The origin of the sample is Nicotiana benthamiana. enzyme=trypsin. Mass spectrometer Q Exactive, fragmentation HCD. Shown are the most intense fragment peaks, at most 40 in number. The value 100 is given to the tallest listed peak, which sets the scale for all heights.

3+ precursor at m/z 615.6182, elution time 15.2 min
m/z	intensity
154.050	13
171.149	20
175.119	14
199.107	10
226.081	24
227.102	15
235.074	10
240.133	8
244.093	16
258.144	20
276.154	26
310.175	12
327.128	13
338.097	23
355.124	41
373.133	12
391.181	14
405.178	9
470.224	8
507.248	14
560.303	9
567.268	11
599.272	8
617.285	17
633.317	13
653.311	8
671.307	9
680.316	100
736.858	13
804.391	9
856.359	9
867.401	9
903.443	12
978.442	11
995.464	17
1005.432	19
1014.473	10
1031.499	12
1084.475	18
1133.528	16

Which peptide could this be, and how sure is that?
1. ENELPEKDEQEIDEK [0.99]

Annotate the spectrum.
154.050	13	unassigned
171.149	20	unassigned
175.119	14	unassigned
199.107	10	internal-PE-CO
226.081	24	b2-H2O
227.102	15	internal-PE
235.074	10	unassigned
240.133	8	unassigned
244.093	16	b2
258.144	20	y2-H2O
276.154	26	y2
310.175	12	unassigned
327.128	13	unassigned
338.097	23	unassigned
355.124	41	b3-H2O
373.133	12	b3
391.181	14	y3
405.178	9	unassigned
470.224	8	internal-PEKD
507.248	14	unassigned
560.303	9	unassigned
567.268	11	y9++
599.272	8	unassigned
617.285	17	unassigned
633.317	13	unassigned
653.311	8	unassigned
671.307	9	y11-H2O++
680.316	100	y11++
736.858	13	y12++
804.391	9	unassigned
856.359	9	unassigned
867.401	9	unassigned
903.443	12	unassigned
978.442	11	unassigned
995.464	17	unassigned
1005.432	19	y8
1014.473	10	unassigned
1031.499	12	unassigned
1084.475	18	b9
1133.528	16	y9

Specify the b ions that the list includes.
b2, b3 and b9.

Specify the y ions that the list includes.
y2, y3, y8, y9, y11 and y12.

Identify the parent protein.
Sucrose transport protein-like (LOC104227183, A0A1U7WK49, Nicotiana sylvestris), residues 242 to 256 (other genes whose proteins hold it: 1).

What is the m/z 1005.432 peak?
The peak at m/z 1005.432 is y8: the last 8 residues (DEQEIDEK), charge 1+.